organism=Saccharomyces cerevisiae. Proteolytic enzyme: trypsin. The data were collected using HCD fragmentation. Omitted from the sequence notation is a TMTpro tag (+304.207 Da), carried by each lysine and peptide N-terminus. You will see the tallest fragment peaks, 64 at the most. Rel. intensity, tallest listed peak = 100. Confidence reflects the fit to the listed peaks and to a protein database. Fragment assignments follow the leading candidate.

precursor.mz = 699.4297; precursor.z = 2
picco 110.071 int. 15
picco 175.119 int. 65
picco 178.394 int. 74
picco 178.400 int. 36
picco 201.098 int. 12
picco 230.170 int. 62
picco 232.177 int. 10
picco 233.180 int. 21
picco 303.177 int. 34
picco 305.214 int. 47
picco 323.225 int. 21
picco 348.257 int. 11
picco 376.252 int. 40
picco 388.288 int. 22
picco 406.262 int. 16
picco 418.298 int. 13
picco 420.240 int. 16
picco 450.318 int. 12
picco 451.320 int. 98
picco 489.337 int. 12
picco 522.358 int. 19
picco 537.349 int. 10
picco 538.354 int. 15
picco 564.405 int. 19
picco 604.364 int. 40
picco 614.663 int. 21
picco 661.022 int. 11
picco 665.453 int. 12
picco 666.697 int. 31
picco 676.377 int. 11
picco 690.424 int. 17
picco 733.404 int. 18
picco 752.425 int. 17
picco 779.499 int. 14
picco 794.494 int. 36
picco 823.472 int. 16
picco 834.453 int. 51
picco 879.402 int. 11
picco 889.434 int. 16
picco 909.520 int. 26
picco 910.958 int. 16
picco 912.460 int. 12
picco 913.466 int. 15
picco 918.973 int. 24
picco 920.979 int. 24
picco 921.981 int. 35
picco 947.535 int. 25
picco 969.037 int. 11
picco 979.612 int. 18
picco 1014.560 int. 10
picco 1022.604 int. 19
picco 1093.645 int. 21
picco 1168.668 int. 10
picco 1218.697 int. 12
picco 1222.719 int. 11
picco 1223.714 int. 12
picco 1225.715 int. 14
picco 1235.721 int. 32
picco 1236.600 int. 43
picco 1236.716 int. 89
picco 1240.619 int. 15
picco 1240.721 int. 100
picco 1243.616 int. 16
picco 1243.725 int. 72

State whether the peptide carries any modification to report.
None.

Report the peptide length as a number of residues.
7 residues.

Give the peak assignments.
mz,ion
305.214,intact tag
348.257,a1
376.252,b1
451.320,y1
489.337,b2
564.405,y2
604.364,b3
665.453,y3
690.424,prec-H2O 2+
733.404,b4
794.494,y4
834.453,b5
909.520,y5
947.535,b6
1022.604,y6

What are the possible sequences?
1. ALDETIK, 0.99

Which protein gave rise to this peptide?
DASH complex subunit DAD3 (DAD3, P69850), residues 25 to 31.

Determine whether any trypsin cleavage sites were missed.
None present.

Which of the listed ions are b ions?
b1, b2, b3, b4, b5 and b6.

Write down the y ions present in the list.
y1, y2, y3, y4, y5 and y6.